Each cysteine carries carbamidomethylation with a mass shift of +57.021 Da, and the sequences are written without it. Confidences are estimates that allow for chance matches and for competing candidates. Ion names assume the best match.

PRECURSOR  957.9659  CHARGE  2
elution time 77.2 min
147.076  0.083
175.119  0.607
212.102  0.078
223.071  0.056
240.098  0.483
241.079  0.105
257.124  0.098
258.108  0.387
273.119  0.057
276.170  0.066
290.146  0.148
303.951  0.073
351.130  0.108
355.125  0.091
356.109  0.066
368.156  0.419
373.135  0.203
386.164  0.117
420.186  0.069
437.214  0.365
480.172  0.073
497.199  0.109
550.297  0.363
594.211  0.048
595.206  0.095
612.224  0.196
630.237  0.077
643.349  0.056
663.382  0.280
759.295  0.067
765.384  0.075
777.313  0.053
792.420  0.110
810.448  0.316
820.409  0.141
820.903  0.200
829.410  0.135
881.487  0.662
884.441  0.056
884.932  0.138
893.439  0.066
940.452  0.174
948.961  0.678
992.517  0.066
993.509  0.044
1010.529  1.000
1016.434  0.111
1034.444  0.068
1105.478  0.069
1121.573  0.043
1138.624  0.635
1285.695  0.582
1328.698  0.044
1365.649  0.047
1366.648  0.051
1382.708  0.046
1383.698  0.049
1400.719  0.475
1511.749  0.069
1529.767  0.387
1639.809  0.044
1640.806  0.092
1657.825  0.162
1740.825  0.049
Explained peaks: y1+ 175.119 | y2+ 290.146 | y3+ 437.214 | y4+ 550.297 | y5+ 663.382 | y6+ 810.448 | y7+ 881.487 | y8+ 1010.529 | y9+ 1138.624 | y10+ 1285.695 | y10++ 643.349 | y11+ 1400.719 | y12+ 1529.767 | y12++ 765.384 | y13+ 1657.825 | y13++ 829.410 | y14++ 893.439 | b2+ 258.108 | b3+ 386.164 | b5+ 630.237 | b8+ 1034.444 | b9+ 1105.478 | b14+ 1740.825 | y2-NH3+ 273.119 | y3-NH3+ 420.186 | y8-H2O+ 992.517 | y8-NH3+ 993.509 | y11-H2O+ 1382.708 | y11-NH3+ 1383.698 | y12-H2O+ 1511.749 | y13-H2O+ 1639.809 | y13-NH3+ 1640.806 | y13-H2O++ 820.409 | y13-NH3++ 820.903 | y14-H2O++ 884.441 | y14-NH3++ 884.932 | b2-H2O+ 240.098 | b2-NH3+ 241.079 | b3-H2O+ 368.156 | b4-H2O+ 497.199 | b5-H2O+ 612.224 | b6-H2O+ 759.295 | b8-H2O+ 1016.434 | parent-H2O++ 948.961 | QQ internal 257.124 | FK internal 276.170 | QED-H2O internal 355.125 | QED internal 373.135
Likeliest peptide: EQQEDFKEAFLLFDR
Confidence in the match: 0.99
Mods: none
Elemental formula: C87H127N21O28
Theoretical neutral mass: 1913.9159 Da
Share of listed intensity explained: 90%
Backbone bonds with an ion: 14 of 14
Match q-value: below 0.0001
Source protein: Myosin light chain 1/3, skeletal muscle isoform (Myl1, P05977)
Organism: Mus musculus
Neutral mass: 1913.917 Da
Residues the ladder does not order: none

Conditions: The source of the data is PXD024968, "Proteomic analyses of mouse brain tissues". Source species: Mus musculus. Proteolysis: trypsin. The instrument in this experiment was Q Exactive HF; ions were fragmented by HCD.